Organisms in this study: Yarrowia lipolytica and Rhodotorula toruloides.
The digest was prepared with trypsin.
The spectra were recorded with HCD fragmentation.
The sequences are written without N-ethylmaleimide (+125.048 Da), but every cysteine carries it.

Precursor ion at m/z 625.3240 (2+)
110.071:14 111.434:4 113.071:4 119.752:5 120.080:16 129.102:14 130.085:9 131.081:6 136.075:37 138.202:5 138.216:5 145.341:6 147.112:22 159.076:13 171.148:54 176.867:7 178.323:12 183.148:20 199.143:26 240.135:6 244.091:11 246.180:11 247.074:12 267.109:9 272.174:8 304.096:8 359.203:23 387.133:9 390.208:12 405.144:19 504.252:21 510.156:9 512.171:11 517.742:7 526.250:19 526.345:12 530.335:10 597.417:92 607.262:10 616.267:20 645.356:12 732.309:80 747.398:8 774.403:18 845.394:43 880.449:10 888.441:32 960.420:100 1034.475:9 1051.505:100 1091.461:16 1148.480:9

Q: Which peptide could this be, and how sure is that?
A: VVYNEDNGIVK (prob. 99%)

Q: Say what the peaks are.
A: y1-H2O (129.102), y1-NH3 (130.085), Y immonium (136.075), y1 (147.112), a2 (171.148), b2 (199.143), y2 (246.180), y9-NH3 2+ (517.742), y9 2+ (526.250), y5 (530.335), y6 (645.356), y7 (774.403), y8 (888.441), y9-NH3 (1034.475), y9 (1051.505)

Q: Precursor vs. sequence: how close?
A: A theoretical m/z of 625.3248 puts the error at -1.3 ppm.

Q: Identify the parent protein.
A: 60S ribosomal protein l2 (Rt10032_c10g4331, A0A511KLF9, Rhodotorula toruloides), residues 211 to 221; the same sequence is also encoded elsewhere (other genes: 2).